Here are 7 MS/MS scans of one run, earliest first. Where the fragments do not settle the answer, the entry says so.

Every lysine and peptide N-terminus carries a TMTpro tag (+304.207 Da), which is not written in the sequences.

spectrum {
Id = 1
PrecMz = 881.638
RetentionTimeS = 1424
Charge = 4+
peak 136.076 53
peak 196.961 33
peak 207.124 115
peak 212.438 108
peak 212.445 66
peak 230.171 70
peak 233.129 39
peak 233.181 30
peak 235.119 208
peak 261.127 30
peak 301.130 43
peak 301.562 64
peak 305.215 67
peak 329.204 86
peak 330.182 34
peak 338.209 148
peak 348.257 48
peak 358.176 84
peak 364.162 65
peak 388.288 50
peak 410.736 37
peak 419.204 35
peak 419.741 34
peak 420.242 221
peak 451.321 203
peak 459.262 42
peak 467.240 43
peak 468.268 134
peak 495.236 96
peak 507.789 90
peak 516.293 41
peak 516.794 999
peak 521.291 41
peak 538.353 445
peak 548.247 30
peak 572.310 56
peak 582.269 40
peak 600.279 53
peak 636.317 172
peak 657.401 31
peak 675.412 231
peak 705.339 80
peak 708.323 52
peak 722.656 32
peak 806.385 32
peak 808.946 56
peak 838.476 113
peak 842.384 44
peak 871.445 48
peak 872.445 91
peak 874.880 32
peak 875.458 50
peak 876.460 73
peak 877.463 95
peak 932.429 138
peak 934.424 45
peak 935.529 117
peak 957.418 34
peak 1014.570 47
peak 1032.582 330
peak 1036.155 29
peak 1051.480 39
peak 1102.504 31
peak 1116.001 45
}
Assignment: DTDS(+79.97)TGSPDRDGM(+15.99)QPS(+79.97)PHEPPYHSK isolated at M+1
Confidence in the match: doubtful
Other possibilities: DTDSTGS(+79.97)PDRDGM(+15.99)QPS(+79.97)PHEPPYHSK isolated at M+1 [doubtful]; DTDS(+79.97)TGS(+79.97)PDRDGM(+15.99)QPSPHEPPYHSK isolated at M+1 [doubtful]; DTDST(+79.97)GSPDRDGM(+15.99)QPS(+79.97)PHEPPYHSK isolated at M+1 [doubtful]
Peak assignments (best match): y1+ +K at 451.321; y2+ +S at 538.353; y3+ +H at 675.412; y3++ at 338.209; y4+ +Y at 838.476; y4++ at 419.741; y5+ +P at 935.529; y5++ at 468.268; y6+ +P at 1032.582; y6++ at 516.794; b1+ +D at 420.242; b2+ +T at 521.291; b3+ +D at 636.317; y3-H2O+ at 657.401; y3-H2O++ at 329.204; y4-H2O++ at 410.736; y5-H2O++ at 459.262; y6-H2O+ at 1014.570; y6-H2O++ at 507.789; y7-H2O++ at 572.310; b4-H3PO4+ at 705.339; b5-H3PO4+ at 806.385; internal PH-CO at 207.124; internal PH at 235.119; internal YH at 301.130; internal PPY at 358.176; internal PHE at 364.162; internal PPYH at 495.236; internal PPYHS at 582.269; imm Y at 136.076; cleaved tag at 305.215

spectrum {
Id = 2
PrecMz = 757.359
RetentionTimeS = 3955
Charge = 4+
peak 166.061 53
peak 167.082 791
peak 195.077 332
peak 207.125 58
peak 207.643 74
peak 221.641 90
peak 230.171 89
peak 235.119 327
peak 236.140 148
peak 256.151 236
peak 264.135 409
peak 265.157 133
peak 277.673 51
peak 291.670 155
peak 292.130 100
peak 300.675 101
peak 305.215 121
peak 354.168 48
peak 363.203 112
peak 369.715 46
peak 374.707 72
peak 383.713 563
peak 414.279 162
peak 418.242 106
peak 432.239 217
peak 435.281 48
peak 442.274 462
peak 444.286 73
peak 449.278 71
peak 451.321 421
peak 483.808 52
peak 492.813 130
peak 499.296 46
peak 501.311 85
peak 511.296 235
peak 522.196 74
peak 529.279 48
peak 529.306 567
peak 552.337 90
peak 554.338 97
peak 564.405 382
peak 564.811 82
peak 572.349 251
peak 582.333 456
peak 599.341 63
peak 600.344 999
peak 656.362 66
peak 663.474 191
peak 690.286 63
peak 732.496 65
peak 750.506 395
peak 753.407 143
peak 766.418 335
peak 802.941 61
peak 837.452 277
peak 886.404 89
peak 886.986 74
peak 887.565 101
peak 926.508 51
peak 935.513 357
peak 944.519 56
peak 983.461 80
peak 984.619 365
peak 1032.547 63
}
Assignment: HSAPS(+79.97)PPVS(+79.97)VGS(+79.97)EEHPHSVLK
Confidence in the match: confident
Modifications: phosphorylation on S5, phosphorylation on S9 and phosphorylation on S12
Elemental formula: C111[13C]14H201N30[15N]4O46P3
Peak assignments: y1+ +K at 451.321; y2+ +L at 564.405; y3+ +V at 663.474; y4+ +S at 750.506; y5+ +H at 887.565; y5++ at 444.286; y6+ +P at 984.619; y6++ at 492.813; b1+ +H at 442.274; b1++ at 221.641; b2+ +S at 529.306; b2++ at 265.157; b3+ +A at 600.344; b3++ at 300.675; y4-H2O+ at 732.496; y5-H2O++ at 435.281; y6-H2O++ at 483.808; y7-H2O++ at 552.337; y11-H3PO4++ at 753.407; y12-H3PO4++ at 802.941; b2-H2O+ at 511.296; b2-H2O++ at 256.151; b3-H2O+ at 582.333; b3-H2O++ at 291.670; b5-H3PO4+ at 766.418; b5-H3PO4++ at 383.713; b6-H3PO4++ at 432.239; a1+ at 414.279; a2+ at 501.311; a3+ at 572.349; internal HP-CO at 207.125; internal HP at 235.119; cleaved tag at 305.215

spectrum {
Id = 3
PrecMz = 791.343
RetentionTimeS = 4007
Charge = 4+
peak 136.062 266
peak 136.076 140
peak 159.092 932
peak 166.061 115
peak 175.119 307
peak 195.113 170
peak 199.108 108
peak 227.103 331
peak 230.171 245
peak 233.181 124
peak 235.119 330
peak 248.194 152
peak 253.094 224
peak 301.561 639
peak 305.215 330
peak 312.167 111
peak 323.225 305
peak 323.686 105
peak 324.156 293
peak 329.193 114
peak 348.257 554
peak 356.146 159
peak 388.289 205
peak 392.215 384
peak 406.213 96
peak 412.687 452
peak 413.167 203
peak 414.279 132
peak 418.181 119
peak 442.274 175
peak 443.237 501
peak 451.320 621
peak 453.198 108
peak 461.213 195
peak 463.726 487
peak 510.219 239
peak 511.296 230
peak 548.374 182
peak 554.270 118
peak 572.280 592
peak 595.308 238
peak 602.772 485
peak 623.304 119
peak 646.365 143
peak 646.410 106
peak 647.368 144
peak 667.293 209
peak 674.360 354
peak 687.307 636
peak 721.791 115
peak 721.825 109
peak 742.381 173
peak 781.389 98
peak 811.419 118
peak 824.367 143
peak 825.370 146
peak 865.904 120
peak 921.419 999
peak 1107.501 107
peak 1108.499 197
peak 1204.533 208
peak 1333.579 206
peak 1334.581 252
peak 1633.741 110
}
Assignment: HS(+79.97)YHDYDEPPEEGLWPHDEGGPGR isolated at M+2
Confidence in the match: confident
Modifications: phosphorylation on S2
Elemental formula: C130[13C]7H188N35[15N]2O48P
Peak assignments: y1+ +R at 175.119; y3+ +PG at 329.193; y5+ +GG at 443.237; y6+ +E at 572.280; y7+ +D at 687.307; y8+ +H at 824.367; y8++ at 412.687; y9+ +P at 921.419; y9++ at 461.213; y10+ +W at 1107.501; b1+ +H at 442.274; y3-NH3+ at 312.167; y6-H2O+ at 554.270; b2-H3PO4+ at 511.296; b3-H3PO4+ at 674.360; b4-H3PO4+ at 811.419; b4-H3PO4++ at 406.213; b5-H3PO4++ at 463.726; b7-H3PO4+ at 1204.533; b7-H3PO4++ at 602.772; b8-H3PO4+ at 1333.579; b8-H3PO4++ at 667.293; a1+ at 414.279; internal PP at 195.113; internal EP-CO at 199.108; internal EP at 227.103; internal PH at 235.119; internal HD at 253.094; internal EPP at 324.156; internal PEE at 356.146; internal PEEG at 413.167; internal EPPE at 453.198; internal PPEEG at 510.219; internal PPEEGL at 623.304; imm Y at 136.076; imm W at 159.092; cleaved tag at 305.215; y8+ isotope at 825.370; y10+ isotope at 1108.499; b8-H3PO4+ isotope at 1334.581

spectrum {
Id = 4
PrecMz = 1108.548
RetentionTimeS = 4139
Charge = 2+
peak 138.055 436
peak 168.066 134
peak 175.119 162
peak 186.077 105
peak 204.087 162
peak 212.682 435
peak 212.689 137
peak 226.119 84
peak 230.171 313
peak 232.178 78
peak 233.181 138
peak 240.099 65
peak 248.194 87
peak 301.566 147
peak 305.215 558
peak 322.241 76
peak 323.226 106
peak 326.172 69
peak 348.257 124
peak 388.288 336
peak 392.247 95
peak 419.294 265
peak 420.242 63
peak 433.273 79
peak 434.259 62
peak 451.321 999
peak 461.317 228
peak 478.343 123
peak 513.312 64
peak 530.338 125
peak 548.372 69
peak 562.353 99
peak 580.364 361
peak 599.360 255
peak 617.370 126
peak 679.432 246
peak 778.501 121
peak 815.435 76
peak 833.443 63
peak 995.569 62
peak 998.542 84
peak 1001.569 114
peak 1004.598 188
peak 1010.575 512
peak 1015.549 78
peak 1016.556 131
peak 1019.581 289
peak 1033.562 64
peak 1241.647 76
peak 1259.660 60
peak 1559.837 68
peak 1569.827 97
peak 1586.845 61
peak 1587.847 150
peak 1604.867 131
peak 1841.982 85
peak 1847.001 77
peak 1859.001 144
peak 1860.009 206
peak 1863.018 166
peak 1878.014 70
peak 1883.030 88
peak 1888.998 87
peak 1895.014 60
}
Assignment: RS(+79.97)SSELS(+79.97)PEVVEK isolated at M+1
Confidence in the match: tentative
Other possibilities: RSS(+79.97)SELS(+79.97)PEVVEK isolated at M+1 [doubtful]; RSSS(+79.97)ELS(+79.97)PEVVEK isolated at M+1 [doubtful]
Peak assignments (best match): y1+ +K at 451.321; y2+ +E at 580.364; y3+ +V at 679.432; y4+ +V at 778.501; y6+ +PE at 1004.598; b1+ +R at 461.317; y2-H2O+ at 562.353; b2-H3PO4+ at 530.338; b3-H3PO4+ at 617.370; b5-H3PO4+ at 833.443; internal PEV at 326.172; cleaved tag at 305.215

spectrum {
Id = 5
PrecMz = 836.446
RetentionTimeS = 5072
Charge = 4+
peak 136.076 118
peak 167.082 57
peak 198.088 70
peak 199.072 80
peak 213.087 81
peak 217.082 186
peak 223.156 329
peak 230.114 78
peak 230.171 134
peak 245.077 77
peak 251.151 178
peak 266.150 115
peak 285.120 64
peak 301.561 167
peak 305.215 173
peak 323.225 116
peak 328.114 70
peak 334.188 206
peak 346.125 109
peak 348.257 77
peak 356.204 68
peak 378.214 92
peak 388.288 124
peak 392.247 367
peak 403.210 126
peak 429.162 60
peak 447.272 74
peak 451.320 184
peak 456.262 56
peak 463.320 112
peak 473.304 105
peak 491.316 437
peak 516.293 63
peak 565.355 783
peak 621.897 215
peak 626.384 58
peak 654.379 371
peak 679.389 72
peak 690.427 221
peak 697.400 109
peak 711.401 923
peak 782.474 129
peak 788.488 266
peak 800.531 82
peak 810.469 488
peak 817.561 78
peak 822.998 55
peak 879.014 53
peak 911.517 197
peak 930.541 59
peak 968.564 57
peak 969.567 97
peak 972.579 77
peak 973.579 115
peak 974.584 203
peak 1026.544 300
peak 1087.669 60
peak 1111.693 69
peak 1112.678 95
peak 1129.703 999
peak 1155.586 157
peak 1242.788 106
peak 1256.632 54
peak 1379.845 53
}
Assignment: SVYGVTDETQSQS(+79.97)PVHIPSQPIRK isolated at M+1
Confidence in the match: fairly confident
Modifications: phosphorylation on S13
Elemental formula: C131[13C]14H236N35[15N]4O48P
Peak assignments: y1+ +K at 451.320; y4+ +PIR at 817.561; y7+ +PSQ at 1129.703; y7++ at 565.355; y8+ +I at 1242.788; y8++ at 621.897; y9+ +H at 1379.845; y9++ at 690.427; y11++ +PV at 788.488; b1+ +S at 392.247; b2+ +V at 491.316; b3+ +Y at 654.379; b4+ +G at 711.401; b5+ +V at 810.469; b6+ +T at 911.517; b7+ +D at 1026.544; b8+ +E at 1155.586; b9+ +T at 1256.632; y4-NH3+ at 800.531; y7-H2O+ at 1111.693; y7-NH3+ at 1112.678; y12-H3PO4++ at 822.998; y14-H3PO4++ at 930.541; a2+ at 463.320; a3+ at 626.384; a5+ at 782.474; internal TD-H2O at 199.072; internal TD at 217.082; internal HI-CO at 223.156; internal TQ at 230.114; internal DE at 245.077; internal HI at 251.151; internal TDE-H2O at 328.114; internal PVH at 334.188; internal TDE at 346.125; internal PVHI at 447.272; internal PSQPIR at 679.389; imm Y at 136.076; cleaved tag at 305.215

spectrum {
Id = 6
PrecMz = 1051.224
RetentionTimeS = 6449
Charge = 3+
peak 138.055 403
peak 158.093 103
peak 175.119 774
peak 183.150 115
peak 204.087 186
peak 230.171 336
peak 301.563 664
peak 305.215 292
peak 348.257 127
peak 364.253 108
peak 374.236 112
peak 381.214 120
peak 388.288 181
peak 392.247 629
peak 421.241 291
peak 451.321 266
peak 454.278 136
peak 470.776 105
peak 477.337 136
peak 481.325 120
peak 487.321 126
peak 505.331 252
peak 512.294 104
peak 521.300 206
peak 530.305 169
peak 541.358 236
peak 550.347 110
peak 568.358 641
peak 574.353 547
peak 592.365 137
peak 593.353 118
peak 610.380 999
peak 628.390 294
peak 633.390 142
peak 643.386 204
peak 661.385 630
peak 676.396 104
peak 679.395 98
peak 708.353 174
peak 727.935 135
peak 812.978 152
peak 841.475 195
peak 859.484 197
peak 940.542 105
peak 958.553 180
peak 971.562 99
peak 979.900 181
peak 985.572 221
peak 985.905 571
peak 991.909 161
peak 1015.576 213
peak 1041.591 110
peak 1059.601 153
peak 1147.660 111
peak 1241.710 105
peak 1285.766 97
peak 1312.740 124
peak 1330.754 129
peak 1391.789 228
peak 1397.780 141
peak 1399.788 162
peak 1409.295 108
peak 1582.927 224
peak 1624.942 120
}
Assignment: SLSS(+79.97)PTVTLSAPLEGAKDS(+79.97)PIRR isolated at M+1
Confidence in the match: tentative
Other possibilities: SLSSPT(+79.97)VTLSAPLEGAKDS(+79.97)PIRR isolated at M+1 [doubtful]; SLSSPTVT(+79.97)LSAPLEGAKDS(+79.97)PIRR isolated at M+1 [doubtful]
Peak assignments (best match): y1+ +R at 175.119; y4+ +PIR at 541.358; y5+ +S(+79.97) at 708.353; b1+ +S at 392.247; b2+ +L at 505.331; b3+ +S at 592.365; y1-NH3+ at 158.093; y5-H3PO4+ at 610.380; y9-H3PO4+ at 1285.766; y9-H3PO4++ at 643.386; y12-H3PO4+ at 1624.942; y12-H3PO4++ at 812.978; y19-H3PO4++ at 1147.660; b2-H2O+ at 487.321; b3-H2O+ at 574.353; b4-H3PO4+ at 661.385; b6-H3PO4+ at 859.484; b7-H3PO4+ at 958.553; b8-H3PO4+ at 1059.601; b11-H3PO4+ at 1330.754; a1+ at 364.253; a2+ at 477.337; internal GAKD at 676.396; cleaved tag at 305.215

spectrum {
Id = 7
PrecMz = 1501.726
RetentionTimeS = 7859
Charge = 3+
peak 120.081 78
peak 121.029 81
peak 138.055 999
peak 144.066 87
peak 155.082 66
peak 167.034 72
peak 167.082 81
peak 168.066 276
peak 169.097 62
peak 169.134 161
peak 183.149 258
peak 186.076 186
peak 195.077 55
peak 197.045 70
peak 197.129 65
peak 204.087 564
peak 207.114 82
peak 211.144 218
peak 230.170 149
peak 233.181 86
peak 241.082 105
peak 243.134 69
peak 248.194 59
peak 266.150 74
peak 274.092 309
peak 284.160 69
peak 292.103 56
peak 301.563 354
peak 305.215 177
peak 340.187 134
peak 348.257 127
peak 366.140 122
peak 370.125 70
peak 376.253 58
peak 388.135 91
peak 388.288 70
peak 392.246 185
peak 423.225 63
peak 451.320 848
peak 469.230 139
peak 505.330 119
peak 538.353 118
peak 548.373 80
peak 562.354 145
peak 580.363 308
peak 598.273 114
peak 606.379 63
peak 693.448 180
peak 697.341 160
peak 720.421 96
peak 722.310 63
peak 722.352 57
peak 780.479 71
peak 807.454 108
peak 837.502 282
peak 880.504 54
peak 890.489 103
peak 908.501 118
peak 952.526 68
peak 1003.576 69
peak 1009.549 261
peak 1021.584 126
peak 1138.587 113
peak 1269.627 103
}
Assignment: SITNSTLTS(+79.97)TGSSEAPVSFDGLPLEEEVMEGDGSLEK isolated at M+1
Confidence in the match: doubtful
Other possibilities: SITNSTLT(+79.97)STGSSEAPVSFDGLPLEEEVMEGDGSLEK isolated at M+1 [doubtful]; SITNSTLTSTGS(+79.97)SEAPVSFDGLPLEEEVMEGDGSLEK isolated at M+1 [doubtful]; SITNSTLTSTGSSEAPVS(+79.97)FDGLPLEEEVMEGDGSLEK isolated at M+1 [doubtful]
Peak assignments (best match): y1+ +K at 451.320; y2+ +E at 580.363; y3+ +L at 693.448; y4+ +S at 780.479; y5+ +G at 837.502; y6+ +D at 952.526; y7+ +G at 1009.549; y8+ +E at 1138.587; y9+ +M at 1269.627; b1+ +S at 392.246; b2+ +I at 505.330; b3+ +T at 606.379; b4+ +N at 720.421; b5+ +S at 807.454; b6+ +T at 908.501; b7+ +L at 1021.584; y2-H2O+ at 562.354; b6-H2O+ at 890.489; b7-H2O+ at 1003.576; a6+ at 880.504; internal PVS-H2O at 266.150; internal PVS at 284.160; internal PLE at 340.187; internal EEE-H2O at 370.125; internal EEE at 388.135; internal PLEE at 469.230; internal PLEEE at 598.273; internal PLEEEV at 697.341; imm F at 120.081; cleaved tag at 305.215

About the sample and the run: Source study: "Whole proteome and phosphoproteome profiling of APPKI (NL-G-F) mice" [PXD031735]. Sample source (organism): Mus musculus. Brains lysed, digested, labeled with 16 TMT tags and pooled; basic pH RP fractionation, 95% phosphopeptide enrichment and 5% whole proteome; nano-LC 2.5 h (proteome) or 4 h (phospho) gradient on Q Exactive HF. The sample was digested using trypsin. Acquisition details: instrument Q Exactive HF, fragmentation HCD.